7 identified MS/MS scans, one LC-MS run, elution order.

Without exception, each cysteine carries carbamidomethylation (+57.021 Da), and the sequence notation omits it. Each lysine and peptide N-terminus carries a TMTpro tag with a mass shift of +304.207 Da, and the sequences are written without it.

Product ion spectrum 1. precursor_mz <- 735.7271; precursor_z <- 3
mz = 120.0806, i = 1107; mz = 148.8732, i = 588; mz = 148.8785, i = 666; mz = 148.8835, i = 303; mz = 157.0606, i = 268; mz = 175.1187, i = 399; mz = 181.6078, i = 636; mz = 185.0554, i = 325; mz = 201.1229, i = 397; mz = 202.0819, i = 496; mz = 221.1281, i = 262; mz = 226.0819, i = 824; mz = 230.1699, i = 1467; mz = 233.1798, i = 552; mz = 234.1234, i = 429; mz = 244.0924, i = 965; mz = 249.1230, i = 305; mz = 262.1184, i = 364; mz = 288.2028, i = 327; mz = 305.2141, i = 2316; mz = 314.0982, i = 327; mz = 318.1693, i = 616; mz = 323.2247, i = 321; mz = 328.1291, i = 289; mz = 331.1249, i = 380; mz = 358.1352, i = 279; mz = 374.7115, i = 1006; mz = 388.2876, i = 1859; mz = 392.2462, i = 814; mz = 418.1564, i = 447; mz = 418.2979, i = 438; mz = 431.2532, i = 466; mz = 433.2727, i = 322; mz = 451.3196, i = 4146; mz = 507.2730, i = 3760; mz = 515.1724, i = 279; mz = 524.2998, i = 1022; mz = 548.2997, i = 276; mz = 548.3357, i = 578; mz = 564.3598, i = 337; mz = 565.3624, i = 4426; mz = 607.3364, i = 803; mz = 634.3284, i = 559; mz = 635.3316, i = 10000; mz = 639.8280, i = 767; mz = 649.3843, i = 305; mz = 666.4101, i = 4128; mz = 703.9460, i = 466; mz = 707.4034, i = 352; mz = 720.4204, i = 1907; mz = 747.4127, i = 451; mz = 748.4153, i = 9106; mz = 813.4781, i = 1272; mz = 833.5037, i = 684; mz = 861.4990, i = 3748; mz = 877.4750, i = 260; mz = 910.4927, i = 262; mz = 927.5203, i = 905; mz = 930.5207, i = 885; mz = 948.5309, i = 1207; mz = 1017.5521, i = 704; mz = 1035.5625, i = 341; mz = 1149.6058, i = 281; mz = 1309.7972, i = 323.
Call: SDQLLSSNENFTNK (confidence 99%)
Mass error: +1.1 ppm
Organism: Homo sapiens
Neutral mass: 2204.159 Da
Fragment matches:
635.3316 → b3
748.4153 → b4
565.3624 → y2
451.3196 → y1
666.4101 → y3
507.2730 → b2
861.4990 → b5
305.2141 → tag ion
720.4204 → a4
813.4781 → y4
948.5309 → b6
120.0806 → imm(F)
244.0924 → internal DQ
927.5203 → y5
930.5207 → b6-H2O
392.2462 → b1
607.3364 → a3
1017.5521 → b7-H2O
833.5037 → a5
548.3357 → y2-NH3
202.0819 → internal SN
418.1564 → internal SSNE
234.1234 → internal NF-CO
201.1229 → internal LS
331.1249 → internal SNE
262.1184 → internal NF
1035.5625 → b7
649.3843 → y3-NH3
249.1230 → internal FT
1149.6058 → b8
358.1352 → internal NEN
910.4927 → y5-NH3
221.1281 → internal FT-CO

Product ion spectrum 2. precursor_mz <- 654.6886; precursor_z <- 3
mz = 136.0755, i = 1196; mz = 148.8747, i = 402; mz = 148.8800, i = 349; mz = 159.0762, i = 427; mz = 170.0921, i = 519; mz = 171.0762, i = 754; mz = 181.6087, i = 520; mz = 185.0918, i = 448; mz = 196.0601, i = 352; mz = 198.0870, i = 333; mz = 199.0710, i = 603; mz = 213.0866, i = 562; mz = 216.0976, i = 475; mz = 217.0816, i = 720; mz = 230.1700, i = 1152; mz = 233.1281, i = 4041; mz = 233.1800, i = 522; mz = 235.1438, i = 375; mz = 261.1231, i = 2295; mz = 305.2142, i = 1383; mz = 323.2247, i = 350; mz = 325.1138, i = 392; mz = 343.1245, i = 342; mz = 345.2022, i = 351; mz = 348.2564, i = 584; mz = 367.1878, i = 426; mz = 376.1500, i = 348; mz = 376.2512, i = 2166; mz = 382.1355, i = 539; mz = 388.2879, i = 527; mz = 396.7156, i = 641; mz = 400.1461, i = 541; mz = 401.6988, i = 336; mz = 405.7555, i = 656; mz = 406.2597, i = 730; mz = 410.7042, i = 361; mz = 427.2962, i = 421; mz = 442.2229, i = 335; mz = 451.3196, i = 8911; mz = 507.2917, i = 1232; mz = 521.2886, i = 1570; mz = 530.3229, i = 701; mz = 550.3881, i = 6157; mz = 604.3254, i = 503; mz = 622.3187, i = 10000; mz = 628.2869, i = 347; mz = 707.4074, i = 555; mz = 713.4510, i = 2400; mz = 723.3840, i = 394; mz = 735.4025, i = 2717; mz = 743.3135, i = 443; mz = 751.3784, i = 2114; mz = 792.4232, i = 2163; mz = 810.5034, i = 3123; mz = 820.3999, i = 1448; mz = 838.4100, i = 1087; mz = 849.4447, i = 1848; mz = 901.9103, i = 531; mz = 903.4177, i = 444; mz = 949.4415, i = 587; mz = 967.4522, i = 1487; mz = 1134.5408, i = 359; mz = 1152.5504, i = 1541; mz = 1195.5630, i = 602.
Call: AMDIGGTSDPYVK (confidence 99%)
Mass error: +0.7 ppm
Organism: Homo sapiens
Neutral mass: 1961.044 Da
Fragment matches:
622.3187 → b3
451.3196 → y1
550.3881 → y2
233.1281 → internal PY-CO
810.5034 → y4
735.4025 → b4
713.4510 → y3
261.1231 → internal PY
376.2512 → b1
792.4232 → b5
849.4447 → b6
1152.5504 → b9
305.2142 → tag ion
507.2917 → b2
136.0755 → imm(Y)
405.7555 → y4(2+)
348.2564 → a1
213.0866 → internal DP
707.4074 → a4
216.0976 → internal GGT
185.0918 → internal DP-CO
159.0762 → internal GT
1134.5408 → b9-H2O
376.1500 → internal DPY
198.0870 → internal GGT-H2O

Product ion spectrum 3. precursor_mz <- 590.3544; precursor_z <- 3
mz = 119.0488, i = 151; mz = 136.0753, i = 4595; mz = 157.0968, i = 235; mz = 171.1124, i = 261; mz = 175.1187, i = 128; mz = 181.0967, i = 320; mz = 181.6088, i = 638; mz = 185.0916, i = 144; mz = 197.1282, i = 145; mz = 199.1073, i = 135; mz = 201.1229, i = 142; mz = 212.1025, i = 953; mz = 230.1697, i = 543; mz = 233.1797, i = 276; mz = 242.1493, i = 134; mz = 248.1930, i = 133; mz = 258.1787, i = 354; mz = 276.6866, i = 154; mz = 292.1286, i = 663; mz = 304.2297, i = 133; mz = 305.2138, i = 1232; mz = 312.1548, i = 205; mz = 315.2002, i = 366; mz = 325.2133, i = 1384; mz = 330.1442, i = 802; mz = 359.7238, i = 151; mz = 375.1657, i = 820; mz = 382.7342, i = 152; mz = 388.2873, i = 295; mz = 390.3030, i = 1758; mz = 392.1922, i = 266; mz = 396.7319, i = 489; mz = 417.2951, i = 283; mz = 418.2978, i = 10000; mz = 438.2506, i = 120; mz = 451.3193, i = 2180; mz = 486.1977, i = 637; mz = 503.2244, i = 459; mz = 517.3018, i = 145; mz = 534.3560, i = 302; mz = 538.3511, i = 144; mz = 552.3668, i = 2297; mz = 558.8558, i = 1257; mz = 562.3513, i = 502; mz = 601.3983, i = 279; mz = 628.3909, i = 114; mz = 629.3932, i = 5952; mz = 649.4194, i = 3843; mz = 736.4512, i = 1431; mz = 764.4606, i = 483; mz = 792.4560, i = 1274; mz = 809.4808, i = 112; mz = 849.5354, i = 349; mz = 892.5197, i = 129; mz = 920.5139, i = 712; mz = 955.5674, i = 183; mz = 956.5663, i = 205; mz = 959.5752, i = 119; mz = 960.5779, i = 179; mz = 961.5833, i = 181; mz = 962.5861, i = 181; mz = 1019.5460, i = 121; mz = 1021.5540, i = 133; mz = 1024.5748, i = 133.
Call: IPNYQLSPTK (confidence 99%)
Mass error: +1.9 ppm
Organism: Homo sapiens
Neutral mass: 1768.041 Da
Fragment matches:
418.2978 → b1
629.3932 → b3
136.0753 → imm(Y)
649.4194 → y3
552.3668 → y2
451.3193 → y1
390.3030 → a1
736.4512 → y4
325.2133 → y3(2+)
792.4560 → b4
305.2138 → tag ion
212.1025 → internal PN
375.1657 → internal PNY
920.5139 → b5
292.1286 → internal YQ
764.4606 → a4
503.2244 → internal PNYQ
849.5354 → y5
181.0967 → internal PT-H2O
534.3560 → y2-H2O
601.3983 → a3
171.1124 → internal PT-CO
157.0968 → internal SP-CO
276.6866 → y2(2+)
359.7238 → y4-H2O(2+)
185.0916 → internal SP
201.1229 → internal LS
199.1073 → internal PT
242.1493 → internal QL
892.5197 → a5
959.5752 → y6-H2O

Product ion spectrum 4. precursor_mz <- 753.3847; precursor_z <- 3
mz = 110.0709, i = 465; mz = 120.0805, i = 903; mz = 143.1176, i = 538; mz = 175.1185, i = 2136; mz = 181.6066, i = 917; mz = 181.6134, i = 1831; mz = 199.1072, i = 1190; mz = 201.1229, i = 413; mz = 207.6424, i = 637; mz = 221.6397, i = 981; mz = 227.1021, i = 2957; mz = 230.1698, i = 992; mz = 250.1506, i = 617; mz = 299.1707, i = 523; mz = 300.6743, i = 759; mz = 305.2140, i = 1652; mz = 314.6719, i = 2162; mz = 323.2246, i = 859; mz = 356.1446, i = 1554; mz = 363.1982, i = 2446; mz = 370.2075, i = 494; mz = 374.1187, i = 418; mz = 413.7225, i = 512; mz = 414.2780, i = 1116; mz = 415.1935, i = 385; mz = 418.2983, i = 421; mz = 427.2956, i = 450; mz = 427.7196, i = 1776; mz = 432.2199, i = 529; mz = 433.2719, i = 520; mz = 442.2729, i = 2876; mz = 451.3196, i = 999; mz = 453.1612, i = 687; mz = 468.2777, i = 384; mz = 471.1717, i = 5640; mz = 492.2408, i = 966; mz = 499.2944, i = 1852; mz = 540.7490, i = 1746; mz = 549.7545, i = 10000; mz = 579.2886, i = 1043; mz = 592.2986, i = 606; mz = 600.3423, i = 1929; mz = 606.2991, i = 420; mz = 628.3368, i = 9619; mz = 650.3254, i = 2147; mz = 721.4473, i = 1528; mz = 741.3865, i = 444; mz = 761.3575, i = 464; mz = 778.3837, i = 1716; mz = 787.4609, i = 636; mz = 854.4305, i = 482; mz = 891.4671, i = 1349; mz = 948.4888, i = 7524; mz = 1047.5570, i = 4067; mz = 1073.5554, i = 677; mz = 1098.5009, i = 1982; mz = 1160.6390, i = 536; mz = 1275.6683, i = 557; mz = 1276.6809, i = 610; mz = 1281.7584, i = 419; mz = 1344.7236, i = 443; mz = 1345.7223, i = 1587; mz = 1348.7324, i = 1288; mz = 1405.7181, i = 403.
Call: HGEPEEDIVGLQAFQER (confidence 99%)
Mass error: +1.0 ppm
Organism: Homo sapiens
Neutral mass: 2257.132 Da
Fragment matches:
549.7545 → b7(2+)
628.3368 → b3
948.4888 → y8
471.1717 → internal PEED
1047.5570 → y9
227.1021 → internal EP
442.2729 → b1
363.1982 → b4(2+)
314.6719 → b3(2+)
650.3254 → y5
175.1185 → y1
1098.5009 → b7
600.3423 → a3
499.2944 → b2
427.7196 → b5(2+)
540.7490 → b7-H2O(2+)
778.3837 → y6
305.2140 → tag ion
356.1446 → internal EPE
891.4671 → y7
199.1072 → internal EP-CO
414.2780 → a1
579.2886 → y4
221.6397 → b1(2+)
492.2408 → b6(2+)
120.0805 → imm(F)
250.1506 → b2(2+)
1276.6809 → y11 M+1
1275.6683 → y11
1160.6390 → y10
432.2199 → y3
299.1707 → internal GLQ
370.2075 → internal GLQA
854.4305 → b5
110.0709 → imm(H)
761.3575 → y6-NH3
606.2991 → b8(2+)
374.1187 → internal EED
415.1935 → y3-NH3

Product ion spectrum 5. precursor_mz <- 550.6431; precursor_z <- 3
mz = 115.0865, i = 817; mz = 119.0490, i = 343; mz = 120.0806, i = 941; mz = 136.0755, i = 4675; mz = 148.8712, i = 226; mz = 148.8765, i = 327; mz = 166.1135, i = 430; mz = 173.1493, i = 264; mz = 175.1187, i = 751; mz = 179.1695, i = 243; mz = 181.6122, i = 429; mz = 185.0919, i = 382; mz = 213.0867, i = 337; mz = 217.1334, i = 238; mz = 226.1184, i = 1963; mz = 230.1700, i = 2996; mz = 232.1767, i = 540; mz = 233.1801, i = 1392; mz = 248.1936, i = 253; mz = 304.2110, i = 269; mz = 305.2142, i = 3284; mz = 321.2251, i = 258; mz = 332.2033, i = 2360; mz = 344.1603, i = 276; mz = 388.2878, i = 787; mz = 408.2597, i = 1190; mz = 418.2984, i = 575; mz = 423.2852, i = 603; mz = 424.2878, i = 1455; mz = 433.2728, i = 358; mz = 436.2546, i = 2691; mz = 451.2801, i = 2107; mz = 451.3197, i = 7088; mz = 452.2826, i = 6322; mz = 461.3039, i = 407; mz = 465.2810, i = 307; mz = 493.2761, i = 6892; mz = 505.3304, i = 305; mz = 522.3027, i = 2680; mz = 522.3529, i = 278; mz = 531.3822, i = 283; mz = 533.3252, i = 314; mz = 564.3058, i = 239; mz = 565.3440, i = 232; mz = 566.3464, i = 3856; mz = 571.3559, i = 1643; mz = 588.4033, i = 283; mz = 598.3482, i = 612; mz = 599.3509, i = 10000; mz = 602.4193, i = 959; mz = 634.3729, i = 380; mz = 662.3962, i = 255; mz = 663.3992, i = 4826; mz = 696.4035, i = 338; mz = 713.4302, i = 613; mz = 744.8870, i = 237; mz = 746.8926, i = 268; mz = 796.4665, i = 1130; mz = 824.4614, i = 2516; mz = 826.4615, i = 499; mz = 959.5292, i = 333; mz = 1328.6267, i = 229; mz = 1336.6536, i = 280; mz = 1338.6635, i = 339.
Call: FFPQYPDK (confidence 99%)
Mass error: -2.2 ppm
Organism: Homo sapiens
Neutral mass: 1648.907 Da
Fragment matches:
599.3509 → b2
451.3197 → y1
452.2826 → b1
663.3992 → y3
136.0755 → imm(Y)
566.3464 → y2
305.2142 → tag ion
824.4614 → b4
332.2033 → y3(2+)
226.1184 → internal PQ
571.3559 → a2
424.2878 → a1
796.4665 → a4
120.0806 → imm(F)
826.4615 → y4
185.0919 → internal PD-CO
696.4035 → b3
213.0867 → internal PD

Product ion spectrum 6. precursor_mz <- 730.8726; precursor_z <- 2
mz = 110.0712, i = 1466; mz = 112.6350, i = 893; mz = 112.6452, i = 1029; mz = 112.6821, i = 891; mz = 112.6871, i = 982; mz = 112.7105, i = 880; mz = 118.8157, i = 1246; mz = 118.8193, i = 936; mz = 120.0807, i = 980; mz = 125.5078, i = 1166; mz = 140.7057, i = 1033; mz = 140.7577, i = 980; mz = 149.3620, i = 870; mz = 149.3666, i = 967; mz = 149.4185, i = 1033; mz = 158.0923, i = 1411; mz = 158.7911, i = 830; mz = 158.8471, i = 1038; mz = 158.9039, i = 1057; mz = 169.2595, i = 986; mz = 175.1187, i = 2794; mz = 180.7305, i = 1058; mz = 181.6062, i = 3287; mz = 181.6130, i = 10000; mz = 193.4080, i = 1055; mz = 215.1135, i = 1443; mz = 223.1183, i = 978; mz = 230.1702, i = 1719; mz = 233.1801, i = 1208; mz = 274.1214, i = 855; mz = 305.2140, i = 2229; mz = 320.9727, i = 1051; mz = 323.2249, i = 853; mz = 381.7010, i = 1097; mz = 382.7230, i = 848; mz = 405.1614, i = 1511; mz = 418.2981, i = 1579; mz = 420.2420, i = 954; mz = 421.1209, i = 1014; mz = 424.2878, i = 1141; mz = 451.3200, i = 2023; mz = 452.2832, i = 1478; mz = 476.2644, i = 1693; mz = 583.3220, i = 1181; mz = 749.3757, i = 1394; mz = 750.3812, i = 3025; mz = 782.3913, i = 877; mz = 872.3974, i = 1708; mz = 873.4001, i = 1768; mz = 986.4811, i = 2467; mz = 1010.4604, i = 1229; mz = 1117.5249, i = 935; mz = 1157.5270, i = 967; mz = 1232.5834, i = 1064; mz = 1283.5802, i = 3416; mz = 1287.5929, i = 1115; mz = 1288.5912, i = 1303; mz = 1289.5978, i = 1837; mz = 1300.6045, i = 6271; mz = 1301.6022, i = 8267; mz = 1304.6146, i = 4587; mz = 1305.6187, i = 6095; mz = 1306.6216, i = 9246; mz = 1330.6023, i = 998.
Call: FMECLMIGR (confidence 90%)
Mass error: -0.3 ppm
Organism: Homo sapiens
Neutral mass: 1459.731 Da
Fragment matches:
175.1187 → y1
305.2140 → tag ion
873.4001 → b4 M+1
872.3974 → b4
476.2644 → y4
452.2832 → b1
215.1135 → y2-NH3
158.0923 → y1-NH3
749.3757 → y6
583.3220 → b2
424.2878 → a1
120.0807 → imm(F)

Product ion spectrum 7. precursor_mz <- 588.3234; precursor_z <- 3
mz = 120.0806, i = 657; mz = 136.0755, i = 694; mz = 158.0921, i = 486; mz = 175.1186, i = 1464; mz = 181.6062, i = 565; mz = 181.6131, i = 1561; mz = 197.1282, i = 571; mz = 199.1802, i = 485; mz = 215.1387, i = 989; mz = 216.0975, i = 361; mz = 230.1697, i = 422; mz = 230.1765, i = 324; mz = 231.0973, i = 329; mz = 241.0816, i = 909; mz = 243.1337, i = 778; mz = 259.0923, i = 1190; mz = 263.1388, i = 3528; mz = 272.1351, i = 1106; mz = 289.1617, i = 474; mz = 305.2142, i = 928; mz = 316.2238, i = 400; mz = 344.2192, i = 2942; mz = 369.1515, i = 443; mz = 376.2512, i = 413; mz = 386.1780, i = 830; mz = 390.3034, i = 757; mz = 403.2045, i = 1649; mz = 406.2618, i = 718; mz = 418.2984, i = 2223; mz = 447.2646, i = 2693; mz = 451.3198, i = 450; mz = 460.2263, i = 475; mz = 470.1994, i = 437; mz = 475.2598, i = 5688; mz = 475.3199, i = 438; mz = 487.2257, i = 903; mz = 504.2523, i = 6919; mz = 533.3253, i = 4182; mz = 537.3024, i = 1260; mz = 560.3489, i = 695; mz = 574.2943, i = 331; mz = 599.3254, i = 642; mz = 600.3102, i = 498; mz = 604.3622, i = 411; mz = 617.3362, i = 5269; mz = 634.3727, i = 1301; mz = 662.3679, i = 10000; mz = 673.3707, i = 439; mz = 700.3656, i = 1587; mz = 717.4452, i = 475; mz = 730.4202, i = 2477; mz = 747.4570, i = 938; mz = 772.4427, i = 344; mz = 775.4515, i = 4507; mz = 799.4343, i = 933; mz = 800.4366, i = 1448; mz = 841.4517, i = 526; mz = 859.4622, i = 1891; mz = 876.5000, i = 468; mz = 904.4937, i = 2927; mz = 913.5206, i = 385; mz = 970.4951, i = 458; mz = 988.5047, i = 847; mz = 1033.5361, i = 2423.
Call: LDELEELLTNNR (confidence 99%)
Mass error: +2.9 ppm
Organism: Homo sapiens
Neutral mass: 1761.948 Da
Fragment matches:
662.3679 → b3
504.2523 → y4
617.3362 → y5
775.4515 → b4
533.3253 → b2
904.4937 → b5
730.4202 → y6
1033.5361 → b6
418.2984 → b1
859.4622 → y7
403.2045 → y3
175.1186 → y1
634.3727 → a3
259.0923 → internal EE
272.1351 → y2-NH3
215.1387 → internal LT
747.4570 → a4
305.2142 → tag ion
241.0816 → internal EE-H2O
487.2257 → y4-NH3
988.5047 → y8
386.1780 → y3-NH3
243.1337 → internal EL
390.3034 → a1
599.3254 → y5-H2O
197.1282 → internal LT-H2O
841.4517 → y7-H2O
600.3102 → y5-NH3
158.0921 → y1-NH3
289.1617 → y2
876.5000 → a5
970.4951 → y8-H2O
216.0975 → internal TN
231.0973 → internal EE-CO

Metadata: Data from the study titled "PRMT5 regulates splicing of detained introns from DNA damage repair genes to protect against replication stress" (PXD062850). The sample comes from Homo sapiens. Conditions of this sample: material: Merkel cell carcinoma cells. Protease: trypsin. How were the spectra acquired? On Orbitrap Eclipse, using HCD.